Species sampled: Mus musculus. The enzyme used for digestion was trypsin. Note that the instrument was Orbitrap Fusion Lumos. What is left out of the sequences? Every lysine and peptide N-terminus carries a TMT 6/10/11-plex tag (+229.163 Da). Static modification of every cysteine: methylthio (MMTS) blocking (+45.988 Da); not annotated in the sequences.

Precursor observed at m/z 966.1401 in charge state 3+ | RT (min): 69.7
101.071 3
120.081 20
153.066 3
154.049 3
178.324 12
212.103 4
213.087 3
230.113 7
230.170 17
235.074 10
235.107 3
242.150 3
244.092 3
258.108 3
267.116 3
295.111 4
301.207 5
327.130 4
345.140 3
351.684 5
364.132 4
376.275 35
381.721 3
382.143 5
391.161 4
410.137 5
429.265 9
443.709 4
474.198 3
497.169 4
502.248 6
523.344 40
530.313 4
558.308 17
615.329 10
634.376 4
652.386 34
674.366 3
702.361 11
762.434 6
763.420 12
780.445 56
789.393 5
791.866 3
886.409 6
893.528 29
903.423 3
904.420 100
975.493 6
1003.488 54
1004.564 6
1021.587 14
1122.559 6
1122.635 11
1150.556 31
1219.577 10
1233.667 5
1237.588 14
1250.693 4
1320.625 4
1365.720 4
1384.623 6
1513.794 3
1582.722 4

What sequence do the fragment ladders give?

Precursor (3+) at m/z 966.1401: neutral mass 2895.398 Da.

y ions read from the C-terminal end; the starting point is water plus a proton (19.018):
y1 376.275: +357.257 = K(+229.16)
y2 523.344: +147.069 = F
y3 652.386: +129.042 = E
y4 780.445: +128.059 = Q
y5 893.528: +113.083 = L/I
y6 1021.587: +128.059 = Q
y7 1122.635: +101.048 = T
y8 1250.693: +128.058 = Q
y9 1365.720: +115.027 = D
Taking the last y ion from MH+ leaves 1530.69 = residues left unassigned

b ions in order from the N-terminus, measured from a proton (1.007):
b1 301.207: +300.200 = A with the terminal +229.16
b? 429.265: +128.058 = a mass that would fit Q, or A + G
b? 558.308: +129.043 = E
b? 615.329: +57.021 = G
b? 702.361: +87.032 = S
b? 789.393: +87.032 = S
b? 904.420: +115.027 = perhaps D
b? 1003.488: +99.068 = V
b? 1150.556: +147.068 = F
b? 1237.588: +87.032 = S
b? 1384.623: +147.035 = M(+15.99)

Across the two ladders, b 1384.623 to the complement of y 1365.720: 147.07 = F

Combined: A[128.058 Da]EGSS[115.027 Da]VFSM(ox)FDQTQLQEFK. These steps give only the mass of each gap. I and L are not distinguished.

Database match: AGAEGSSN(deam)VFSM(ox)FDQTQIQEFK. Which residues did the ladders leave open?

Gap 128.058 -> GA (128.059)
Gap 115.027 -> N(deam) (115.027)
The peptide's calculated mass is 2895.400 Da.

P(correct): 0.99
Matched peaks:
376.28  y1
523.34  y2
652.39  y3
780.45  y4
893.53  y5
1021.59  y6
1122.64  y7
1250.69  y8
1365.72  y9
301.21  b1
429.27  b3
558.31  b4
615.33  b5
702.36  b6
789.39  b7
904.42  b8
1003.49  b9
1150.56  b10
1237.59  b11
1384.62  b12
634.38  y3-H2O
762.43  y4-H2O
763.42  y4-NH3
381.72  y4-H2O++
1004.56  y6-NH3
1233.67  y8-NH3
886.41  b8-H2O
1219.58  b11-H2O
1320.63  b12-CH4SO
1582.72  b14-CH4SO
530.31  a4
674.37  a6
975.49  a9
1122.56  a10
212.10  QT-H2O internal
230.11  QT internal
235.07  SM(ox) internal
235.11  FS internal
242.15  QI internal
244.09  DQ internal
258.11  QE internal
267.12  M(ox)F-CO internal
295.11  M(ox)F internal
327.13  DQT-H2O internal
345.14  DQT internal
364.13  FSM(ox)-H2O internal
382.14  FSM(ox) internal
391.16  FDQ internal
410.14  M(ox)FD internal
497.17  SM(ox)FD internal
101.07  Imm-Q
120.08  Imm-F
230.17  tag ion